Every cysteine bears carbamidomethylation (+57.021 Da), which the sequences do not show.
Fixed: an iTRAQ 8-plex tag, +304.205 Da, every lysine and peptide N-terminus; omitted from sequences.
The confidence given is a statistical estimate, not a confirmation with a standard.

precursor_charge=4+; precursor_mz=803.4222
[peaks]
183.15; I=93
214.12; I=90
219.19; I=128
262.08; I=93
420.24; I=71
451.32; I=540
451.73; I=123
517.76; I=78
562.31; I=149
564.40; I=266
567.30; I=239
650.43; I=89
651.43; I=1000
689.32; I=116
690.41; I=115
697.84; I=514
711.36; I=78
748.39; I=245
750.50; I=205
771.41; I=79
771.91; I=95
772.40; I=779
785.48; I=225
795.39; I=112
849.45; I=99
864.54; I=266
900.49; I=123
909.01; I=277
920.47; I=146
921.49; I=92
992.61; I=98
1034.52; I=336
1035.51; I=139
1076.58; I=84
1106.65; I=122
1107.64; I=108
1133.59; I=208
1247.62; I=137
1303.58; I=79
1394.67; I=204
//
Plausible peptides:
  DAAWTANVNM(+15.99)PIDGTNINGANVSIK	very strong
Mods: oxidation on M10; Calculated monoisotopic mass: 3209.6600 Da; Share of listed intensity explained: 58%; Backbone bonds with an ion: 16 of 24; Observed mass: 3209.660 Da
Fragment assignments: 214.12 NV internal; 262.08 NM(+15.99) internal; 420.24 b1; 451.32 y1; 562.31 b3; 564.40 y2; 651.43 y3; 748.39 b4; 750.50 y4; 849.45 b5; 864.54 y5; 900.49 y15-NH3^2+; 909.01 y15^2+; 920.47 b6; 992.61 y7; 1034.52 b7; 1106.65 y8; 1133.59 b8; 1247.62 b9; 1394.67 b10

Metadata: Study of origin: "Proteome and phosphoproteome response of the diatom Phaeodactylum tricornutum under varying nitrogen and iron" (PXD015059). The sample comes from Phaeodactylum tricornutum. Recorded for this sample: material: cells. Proteins were digested with trypsin. Instrument: LTQ Orbitrap Velos.